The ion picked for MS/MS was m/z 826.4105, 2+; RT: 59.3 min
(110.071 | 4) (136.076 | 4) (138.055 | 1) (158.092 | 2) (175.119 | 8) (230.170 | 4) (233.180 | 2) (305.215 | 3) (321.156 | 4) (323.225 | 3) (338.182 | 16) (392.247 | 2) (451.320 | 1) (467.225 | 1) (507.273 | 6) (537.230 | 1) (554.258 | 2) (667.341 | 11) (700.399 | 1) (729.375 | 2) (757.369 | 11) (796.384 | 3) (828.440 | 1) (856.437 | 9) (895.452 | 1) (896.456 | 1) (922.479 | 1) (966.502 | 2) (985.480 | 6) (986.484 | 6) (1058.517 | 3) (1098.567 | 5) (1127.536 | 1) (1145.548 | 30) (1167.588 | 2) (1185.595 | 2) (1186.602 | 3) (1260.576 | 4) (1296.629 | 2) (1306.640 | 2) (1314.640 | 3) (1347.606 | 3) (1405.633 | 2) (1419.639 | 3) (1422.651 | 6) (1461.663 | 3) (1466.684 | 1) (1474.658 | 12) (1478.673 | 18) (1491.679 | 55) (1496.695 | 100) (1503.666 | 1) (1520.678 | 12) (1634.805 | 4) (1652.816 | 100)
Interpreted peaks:
y1: 175.119
y2: 338.182
y3: 467.225
y4: 554.258
y5: 667.341
y6: 796.384
y7: 895.452
y8: 1058.517
y9: 1145.548
y10: 1260.576
b1: 392.247
b2: 507.273
b4: 757.369
b5: 856.437
b6: 985.480
b7: 1098.567
b8: 1185.595
b9: 1314.640
y1-NH3: 158.092
y2-NH3: 321.156
y4-NH3: 537.230
y9-H2O: 1127.536
b8-H2O: 1167.588
b9-H2O: 1296.629
a4: 729.375
a5: 828.440
immonium Y: 136.076
tag ion: 305.215
b6 iso1: 986.484
b8 iso1: 1186.602
Suggested sequence: [TMTpro]-SDSYVELSEYR, 99%
Elemental formula: C66[13C]7H111N15[15N]2O26 | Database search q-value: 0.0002 | Protein match: Nuclear cap-binding protein subunit 2 (Ncbp2, B1WC40) | Protein positions: 11-21 | Organism: Rattus norvegicus | Precursor neutral mass: 1650.806 Da

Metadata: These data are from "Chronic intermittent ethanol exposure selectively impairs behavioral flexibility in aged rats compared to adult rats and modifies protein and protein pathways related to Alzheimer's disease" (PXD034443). The biological material was derived from Rattus norvegicus. Conditions of this sample: material: hippocampus; time: young adult (8 weeks old at start); tmt mix: ethanol gavage and water gavage rats; fraction: 11. Digestion of the proteins employed trypsin. The measurements were made on Q Exactive HF.